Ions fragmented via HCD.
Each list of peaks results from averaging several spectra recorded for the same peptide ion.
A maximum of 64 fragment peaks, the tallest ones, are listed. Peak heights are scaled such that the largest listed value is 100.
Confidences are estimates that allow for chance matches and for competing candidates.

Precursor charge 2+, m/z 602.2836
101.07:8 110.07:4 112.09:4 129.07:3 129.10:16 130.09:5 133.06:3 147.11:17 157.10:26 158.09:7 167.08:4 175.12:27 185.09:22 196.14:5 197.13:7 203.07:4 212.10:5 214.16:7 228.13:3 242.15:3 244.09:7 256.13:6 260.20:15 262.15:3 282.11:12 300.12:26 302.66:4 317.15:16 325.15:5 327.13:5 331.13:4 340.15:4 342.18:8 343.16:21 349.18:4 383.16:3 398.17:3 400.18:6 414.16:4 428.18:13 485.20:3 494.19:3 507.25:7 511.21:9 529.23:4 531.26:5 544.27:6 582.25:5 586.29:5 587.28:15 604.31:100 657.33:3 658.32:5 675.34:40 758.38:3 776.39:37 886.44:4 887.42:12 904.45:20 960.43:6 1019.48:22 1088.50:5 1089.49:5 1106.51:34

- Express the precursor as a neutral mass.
  The expression (m/z − 1.00728) × 2 evaluates to 1202.553 Da.

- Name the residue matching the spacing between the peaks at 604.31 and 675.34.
  The step is 71.03; alanine (A) has residue mass 71.04 and matches it.

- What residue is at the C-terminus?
  R = arginine.

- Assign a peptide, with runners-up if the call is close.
  PSDQTAPGTSSR (0.99)

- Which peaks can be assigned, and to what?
  immonium Q 101.07, immonium R-NH3 112.09, a2 157.10, y1-NH3 158.09, b2-H2O 167.08, y1 175.12, b2 185.09, int(SD) 203.07, int(DQ) 244.09, int(PGT) 256.13, y2 262.15, b3-H2O 282.11, b3 300.12, y6^2+ 302.66, int(SDQ) 331.13, int(PGTS) 343.16, y3 349.18, a4 400.18, b4 428.18, y5 507.25, b5-H2O 511.21, b5 529.23, b6-H2O 582.25, y6-H2O 586.29, y6-NH3 587.28, y6 604.31, y7-H2O 657.33, y7-NH3 658.32, y7 675.34, y8-H2O 758.38, y8 776.39, y9-H2O 886.44, y9-NH3 887.42, y9 904.45, y10 1019.48, y11-H2O 1088.50, y11-NH3 1089.49, y11 1106.51

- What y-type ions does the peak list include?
  y1, y2, y3, y5, y6, y7, y8, y9, y10 and y11.